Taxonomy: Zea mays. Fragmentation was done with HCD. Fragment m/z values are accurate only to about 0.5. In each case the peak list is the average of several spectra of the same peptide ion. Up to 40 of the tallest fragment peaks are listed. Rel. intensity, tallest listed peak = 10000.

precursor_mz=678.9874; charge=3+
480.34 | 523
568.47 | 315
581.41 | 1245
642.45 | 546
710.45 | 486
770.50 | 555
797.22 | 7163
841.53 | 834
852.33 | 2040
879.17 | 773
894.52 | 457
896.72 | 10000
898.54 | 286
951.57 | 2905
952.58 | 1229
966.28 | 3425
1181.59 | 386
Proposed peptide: NEAQAALRDDGPSETSFAR
Chance of being right: 0.90
Elemental formula: C83H131N27O33 | Calculated monoisotopic mass: 2033.9403 Da | Intensity explained: 80% | Stretches of unproven order: N1-E2, A3-Q4, A5-R8, P12-S13, S16-R19
Labelled peaks:
- 480.34: y4
- 581.41: y5
- 710.45: y6
- 894.52: y8
- 951.57: y9
- 1181.59: y11
- 797.22: y15(2+)
- 896.72: y17(2+)
- 852.33: y16-H2O(2+) or y16-NH3(2+)
- 952.58: y9 M+1